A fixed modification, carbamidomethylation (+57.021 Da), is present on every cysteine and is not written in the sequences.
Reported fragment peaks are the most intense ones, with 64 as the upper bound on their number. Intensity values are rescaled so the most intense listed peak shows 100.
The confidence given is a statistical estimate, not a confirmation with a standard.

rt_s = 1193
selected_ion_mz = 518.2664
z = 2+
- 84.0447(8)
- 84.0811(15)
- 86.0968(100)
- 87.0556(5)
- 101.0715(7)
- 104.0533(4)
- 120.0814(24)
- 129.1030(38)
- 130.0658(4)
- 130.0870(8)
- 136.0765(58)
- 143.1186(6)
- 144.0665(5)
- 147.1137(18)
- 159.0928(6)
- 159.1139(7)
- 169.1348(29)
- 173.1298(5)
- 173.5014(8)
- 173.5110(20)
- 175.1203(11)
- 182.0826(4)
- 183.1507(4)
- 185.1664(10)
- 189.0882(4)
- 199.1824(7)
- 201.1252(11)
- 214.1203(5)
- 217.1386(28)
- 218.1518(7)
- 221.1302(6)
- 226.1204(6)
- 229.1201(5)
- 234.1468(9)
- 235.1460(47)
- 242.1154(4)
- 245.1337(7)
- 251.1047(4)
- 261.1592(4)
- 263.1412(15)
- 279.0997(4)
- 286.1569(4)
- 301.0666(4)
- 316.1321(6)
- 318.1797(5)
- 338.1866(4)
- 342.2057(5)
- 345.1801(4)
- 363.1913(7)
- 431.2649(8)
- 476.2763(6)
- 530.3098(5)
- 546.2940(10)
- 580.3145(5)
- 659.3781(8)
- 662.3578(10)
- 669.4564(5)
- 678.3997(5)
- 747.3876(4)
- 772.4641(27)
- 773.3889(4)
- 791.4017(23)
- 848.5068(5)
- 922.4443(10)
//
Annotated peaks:
147.1137 → y1+ +K
234.1468 → y2+ +S
363.1913 → y3+ +E
476.2763 → y4+ +L
662.3578 → y5+ +W
791.4017 → y6+ +E
922.4443 → y7+ +M
245.1337 → b2+ +LM
129.1030 → y1-H2O+
130.0870 → y1-NH3+
345.1801 → y3-H2O+
773.3889 → y6-H2O+
217.1386 → a2+
84.0447 → imm. E-H2O
84.0811 → imm. K-NH3
86.0968 → imm. L/I
104.0533 → imm. M
159.0928 → imm. W
Best hit: LMEWLESK
Confidence: near certain, 99%
Modified residues: none; Molecular formula: C47H74N10O14S; Precursor error: +7.3 ppm; Matched intensity: 41%; Cleavages seen: 7 of 7; Species: Saccharomyces cerevisiae

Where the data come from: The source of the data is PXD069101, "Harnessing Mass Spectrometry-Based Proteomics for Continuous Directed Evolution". Taxonomy: Saccharomyces cerevisiae. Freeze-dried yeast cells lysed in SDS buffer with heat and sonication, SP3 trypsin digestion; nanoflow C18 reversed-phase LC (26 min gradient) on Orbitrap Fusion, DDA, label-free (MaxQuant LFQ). Sample details: method: nano C18 LC, Orbitrap Fusion DDA, label-free. Digested with trypsin. The method of fragmentation was HCD.